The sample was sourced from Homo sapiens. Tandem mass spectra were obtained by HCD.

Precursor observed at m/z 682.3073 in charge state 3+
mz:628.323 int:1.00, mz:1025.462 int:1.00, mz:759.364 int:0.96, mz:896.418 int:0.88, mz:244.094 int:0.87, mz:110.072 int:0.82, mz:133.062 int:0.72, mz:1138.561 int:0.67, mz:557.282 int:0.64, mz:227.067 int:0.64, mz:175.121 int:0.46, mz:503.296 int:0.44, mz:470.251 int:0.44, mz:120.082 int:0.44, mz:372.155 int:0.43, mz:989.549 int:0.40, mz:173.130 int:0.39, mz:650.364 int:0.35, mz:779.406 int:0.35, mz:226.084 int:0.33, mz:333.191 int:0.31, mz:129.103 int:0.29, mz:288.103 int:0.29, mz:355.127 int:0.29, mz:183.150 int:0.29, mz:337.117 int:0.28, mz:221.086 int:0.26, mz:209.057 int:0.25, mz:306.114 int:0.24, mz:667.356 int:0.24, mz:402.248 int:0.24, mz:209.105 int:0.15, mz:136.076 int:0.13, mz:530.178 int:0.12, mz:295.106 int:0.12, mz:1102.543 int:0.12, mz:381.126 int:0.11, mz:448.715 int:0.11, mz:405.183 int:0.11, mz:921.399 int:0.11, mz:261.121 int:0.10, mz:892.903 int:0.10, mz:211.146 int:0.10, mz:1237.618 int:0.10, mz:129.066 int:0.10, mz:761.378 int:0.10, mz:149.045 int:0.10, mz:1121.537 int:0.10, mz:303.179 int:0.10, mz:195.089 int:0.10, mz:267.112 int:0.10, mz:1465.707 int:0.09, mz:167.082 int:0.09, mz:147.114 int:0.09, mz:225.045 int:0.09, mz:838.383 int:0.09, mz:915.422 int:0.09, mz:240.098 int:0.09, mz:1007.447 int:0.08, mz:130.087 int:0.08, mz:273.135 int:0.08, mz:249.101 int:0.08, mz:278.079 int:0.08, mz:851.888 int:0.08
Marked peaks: 175.12 y1+, 333.19 y3+, 470.25 y4+, 557.28 y5+, 628.32 y6+, 759.36 y7+, 896.42 y8+, 448.72 y8++, 1025.46 y9+, 1138.56 y10+, 1237.62 y11+, 244.09 b2+, 372.16 b3+, 1007.45 y9-H2O+, 1121.54 y10-NH3+, 892.90 y16-NH3++, 226.08 b2-H2O+, 227.07 b2-NH3+, 355.13 b3-NH3+, 195.09 HG internal, 249.10 EH-H2O internal, 267.11 EH internal, 288.10 MSS-H2O internal, 306.11 MSS internal, 405.18 SSMV internal, 110.07 immonium H
Proposed peptides:
- DQQMSSMVIEHMASHGTR, probability 0.99
Mods: none
Chemical formula: C81H133N27O29S3
Taxon: Homo sapiens
Measured neutral mass: 2043.900 Da